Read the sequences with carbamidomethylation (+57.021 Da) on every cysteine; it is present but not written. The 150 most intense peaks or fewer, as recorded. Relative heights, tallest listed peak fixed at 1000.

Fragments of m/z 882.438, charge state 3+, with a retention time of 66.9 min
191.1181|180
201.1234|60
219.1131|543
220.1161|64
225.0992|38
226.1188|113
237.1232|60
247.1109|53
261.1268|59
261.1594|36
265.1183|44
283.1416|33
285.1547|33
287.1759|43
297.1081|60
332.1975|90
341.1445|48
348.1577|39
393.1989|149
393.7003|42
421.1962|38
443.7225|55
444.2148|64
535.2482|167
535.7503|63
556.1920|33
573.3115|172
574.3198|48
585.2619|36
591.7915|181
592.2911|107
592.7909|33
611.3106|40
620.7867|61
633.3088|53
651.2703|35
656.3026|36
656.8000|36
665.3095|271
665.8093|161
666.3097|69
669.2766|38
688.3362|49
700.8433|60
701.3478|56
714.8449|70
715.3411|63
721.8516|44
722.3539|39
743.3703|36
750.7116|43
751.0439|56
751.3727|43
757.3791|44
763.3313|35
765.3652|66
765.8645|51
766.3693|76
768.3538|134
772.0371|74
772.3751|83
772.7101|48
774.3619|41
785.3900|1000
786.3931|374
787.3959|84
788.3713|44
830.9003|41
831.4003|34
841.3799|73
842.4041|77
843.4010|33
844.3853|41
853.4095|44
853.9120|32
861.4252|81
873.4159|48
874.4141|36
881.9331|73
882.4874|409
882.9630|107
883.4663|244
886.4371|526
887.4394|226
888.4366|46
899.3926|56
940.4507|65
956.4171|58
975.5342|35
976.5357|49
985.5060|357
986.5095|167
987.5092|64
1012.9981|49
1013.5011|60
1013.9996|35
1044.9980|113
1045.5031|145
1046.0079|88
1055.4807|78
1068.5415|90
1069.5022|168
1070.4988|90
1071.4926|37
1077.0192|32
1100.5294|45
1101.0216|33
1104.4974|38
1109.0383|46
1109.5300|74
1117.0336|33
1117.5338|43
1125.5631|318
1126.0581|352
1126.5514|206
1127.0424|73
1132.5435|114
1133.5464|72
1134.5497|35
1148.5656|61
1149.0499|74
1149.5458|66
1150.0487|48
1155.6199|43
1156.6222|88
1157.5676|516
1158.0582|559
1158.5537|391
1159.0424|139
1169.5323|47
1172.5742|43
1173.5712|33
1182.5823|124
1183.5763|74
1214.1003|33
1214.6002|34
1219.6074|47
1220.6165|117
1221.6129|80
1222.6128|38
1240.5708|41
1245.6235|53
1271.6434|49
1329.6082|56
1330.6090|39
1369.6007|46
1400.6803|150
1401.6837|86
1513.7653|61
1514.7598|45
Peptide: FALPQGATRDDVELM[Oxidation]VTPDNNGLR
Confidence in the match: firm
Mods: oxidation on M15
Theoretical neutral mass: 2644.2915 Da
Bond coverage: 13 of 23
From protein: SHSP domain-containing protein (Esi_0255_0014, D7FTP7)
Protein positions: 342-365
Protein's organism: Ectocarpus siliculosus
Measured neutral mass: 2644.292 Da
Residues the ladder does not order: F1-A2, G6-D11, N20-R24
Annotated peaks: 573.3115 y5, 688.3362 y6 +D, 785.3900 y7 +P, 393.1989 y7(2+), 886.4371 y8 +T, 443.7225 y8(2+), 985.5060 y9 +V, 1132.5435 y10 +M[Oxidation], 1245.6235 y11 +L, 1044.9980 y19(2+), 1109.0383 y20(2+) +Q, 1157.5676 y21(2+) +P, 772.0371 y21(3+), 1214.1003 y22(2+) +L, 219.1131 b2 +FA, 332.1975 b3 +L, 1172.5742 b11, 1271.6434 b12 +V, 1400.6803 b13 +E, 700.8433 b13(2+), 1513.7653 b14 +L, 757.3791 b14(2+), 830.9003 b15(2+) +M[Oxidation], 1068.5415 y10-64, 1012.9981 y19-64(2+), 1100.5294 y20-17(2+), 1125.5631 y21-64(2+), 1148.5656 y21-18(2+), 1149.0499 y21-17(2+), 191.1181 a2, 201.1234 internal VT, 226.1188 internal PQ, 247.1109 internal M[Oxidation]V, 261.1268 internal LM[Oxidation], 283.1416 internal PQG, 285.1547 internal NGL, 348.1577 internal M[Oxidation]VT, 220.1161 b2+i, 393.7003 y7(2+)+i, 574.3198 y5+i, 701.3478 b13(2+)+i, 772.3751 y21(3+)+i, 772.7101 y21(3+)+2i, 786.3931 y7+i, 787.3959 y7+2i, 831.4003 b15(2+)+i, 887.4394 y8+i, 888.4366 y8+2i, 986.5095 y9+i, 987.5092 y9+2i, 1013.5011 y19-64(2+)+i, 1013.9996 y19-64(2+)+2i, 1045.5031 y19(2+)+i, 1046.0079 y19(2+)+2i, 1101.0216 y20-17(2+)+i, 1126.0581 y21-64(2+)+i, 1126.5514 y21-64(2+)+2i, 1133.5464 y10+i, 1134.5497 y10+2i, 1149.5458 y21-17(2+)+i, 1150.0487 y21-17(2+)+2i, 1173.5712 b11+i, 1214.6002 y22(2+)+i, 1401.6837 b13+i, 1514.7598 b14+i

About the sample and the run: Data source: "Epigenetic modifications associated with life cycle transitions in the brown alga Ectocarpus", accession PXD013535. Material from Ectocarpus siliculosus was analysed. Recorded for this sample: strain: Ec32; material: histones from isolated nuclei; extract: acid-extracted histones, SDS-PAGE gel band, protease digest. Digestion protease: trypsin. Spectra were acquired by HCD fragmentation; the instrument was Q Exactive HF-X.